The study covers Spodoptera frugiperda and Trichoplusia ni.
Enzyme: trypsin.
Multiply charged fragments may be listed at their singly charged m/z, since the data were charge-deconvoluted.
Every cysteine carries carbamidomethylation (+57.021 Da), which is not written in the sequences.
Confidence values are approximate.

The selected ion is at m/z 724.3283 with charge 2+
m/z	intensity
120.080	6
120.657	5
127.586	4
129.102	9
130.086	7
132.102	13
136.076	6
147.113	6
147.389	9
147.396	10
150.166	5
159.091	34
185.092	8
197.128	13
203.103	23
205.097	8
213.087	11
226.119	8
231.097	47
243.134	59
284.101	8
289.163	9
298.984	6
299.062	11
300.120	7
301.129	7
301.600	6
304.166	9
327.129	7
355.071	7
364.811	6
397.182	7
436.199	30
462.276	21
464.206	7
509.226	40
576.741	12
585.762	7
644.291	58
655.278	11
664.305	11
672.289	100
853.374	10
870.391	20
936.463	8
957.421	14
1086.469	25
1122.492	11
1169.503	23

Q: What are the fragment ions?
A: 132.102 y1, 301.129 b2, 509.226 b4, 672.289 b5, 870.391 b7, 957.421 b8, 1086.469 b9, 243.134 y2-18, 284.101 b2-17, 1169.503 b10-18, 644.291 a5, 203.103 int ET-28, 213.087 int ET-18, 231.097 int ET, 136.076 Imm-Y, 159.091 Imm-W

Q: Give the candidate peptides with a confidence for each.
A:
1. WNAHYPTSETEL - 0.99

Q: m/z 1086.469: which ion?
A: mz=1086.469; ion=b9; description=the first 9 residues (WNAHYPTSE), charge 1+

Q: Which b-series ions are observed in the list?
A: b2, b4, b5, b7, b8 and b9.